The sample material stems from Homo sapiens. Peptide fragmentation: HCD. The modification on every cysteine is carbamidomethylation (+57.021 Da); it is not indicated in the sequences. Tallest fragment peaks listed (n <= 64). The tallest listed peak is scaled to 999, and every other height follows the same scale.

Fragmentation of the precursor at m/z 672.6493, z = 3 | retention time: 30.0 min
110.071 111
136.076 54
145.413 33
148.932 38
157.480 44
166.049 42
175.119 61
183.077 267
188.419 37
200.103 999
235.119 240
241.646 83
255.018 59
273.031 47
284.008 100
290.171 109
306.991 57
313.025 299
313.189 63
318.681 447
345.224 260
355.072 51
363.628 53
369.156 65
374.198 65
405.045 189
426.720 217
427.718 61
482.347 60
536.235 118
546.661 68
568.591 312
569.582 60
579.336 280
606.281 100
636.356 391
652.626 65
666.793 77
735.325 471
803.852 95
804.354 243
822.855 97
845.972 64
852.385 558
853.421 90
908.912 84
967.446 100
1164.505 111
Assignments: {"175.119": "y1", "345.224": "y3", "241.646": "y4++", "579.336": "y5", "290.171": "y5++", "636.356": "y6", "318.681": "y6++", "426.720": "y8++", "967.446": "y9", "666.793": "y12++", "735.325": "y13++", "803.852": "y14++", "852.385": "y15++", "568.591": "y15+++", "908.912": "y16++", "606.281": "y16+++", "200.103": "b2", "313.189": "b3", "1164.505": "b10", "374.198": "y7-H2O++", "183.077": "b2-NH3", "235.119": "internal PH", "110.071": "immonium H", "136.076": "immonium Y"}
Candidates:
1. AQLPHHDSYDSEGPHGLR (confidence 99%)
Error: +0.8 ppm | Explained intensity: 73% | Cleavages seen: 12 of 17 | Taxon: Homo sapiens | Neutral mass: 2014.926 Da | Residues whose order the peaks leave open: A1-Q2, D7-Y9, S11-E12, G16-L17